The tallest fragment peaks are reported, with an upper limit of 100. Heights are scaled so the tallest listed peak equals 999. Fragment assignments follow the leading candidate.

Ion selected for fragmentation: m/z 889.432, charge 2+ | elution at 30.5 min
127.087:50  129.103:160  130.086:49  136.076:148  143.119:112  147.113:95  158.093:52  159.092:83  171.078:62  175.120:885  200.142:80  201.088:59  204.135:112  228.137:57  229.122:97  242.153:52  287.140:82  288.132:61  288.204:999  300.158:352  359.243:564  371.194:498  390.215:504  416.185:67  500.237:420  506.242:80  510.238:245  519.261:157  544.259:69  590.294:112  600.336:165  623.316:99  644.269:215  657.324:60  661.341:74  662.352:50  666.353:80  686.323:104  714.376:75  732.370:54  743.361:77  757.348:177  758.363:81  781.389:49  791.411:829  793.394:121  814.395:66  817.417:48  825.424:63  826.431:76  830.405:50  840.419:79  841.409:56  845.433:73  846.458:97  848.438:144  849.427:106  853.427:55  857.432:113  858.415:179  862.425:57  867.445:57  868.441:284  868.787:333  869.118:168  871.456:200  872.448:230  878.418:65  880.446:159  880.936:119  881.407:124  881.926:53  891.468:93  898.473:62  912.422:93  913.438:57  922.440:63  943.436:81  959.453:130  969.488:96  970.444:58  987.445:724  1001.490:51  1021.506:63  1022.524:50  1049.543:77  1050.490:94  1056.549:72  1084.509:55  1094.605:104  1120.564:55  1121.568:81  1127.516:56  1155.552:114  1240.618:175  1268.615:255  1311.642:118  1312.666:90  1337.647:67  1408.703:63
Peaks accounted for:
158.093: y1-17
175.120: y1
288.204: y2
359.243: y3
510.238: y4
623.316: y5
644.269: b6
757.348: b7
791.411: y7
830.405: a8
858.415: b8
959.453: a9
987.445: b9
1021.506: y9
1084.509: b10
1155.552: b11
1240.618: a12
1268.615: b12
Candidate: AGDREDITEPAIC(+47.98)ALR
Confidence: 90%
PTMs: trioxidation on C13 | Molecular formula: C71H120N22O29S | Bonds covered: 10 of 15 | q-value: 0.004 | Species: Homo sapiens

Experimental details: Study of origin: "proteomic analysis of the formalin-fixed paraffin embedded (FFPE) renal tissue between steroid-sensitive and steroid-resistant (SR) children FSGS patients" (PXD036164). The sample was sourced from Homo sapiens. Experimental condition: material: kidney biopsy, formalin-fixed paraffin-embedded; clinical group: focal segmental glomerulosclerosis (children). The digest was prepared with trypsin. The mass spectrometer used was Q Exactive HF, with HCD as the fragmentation method.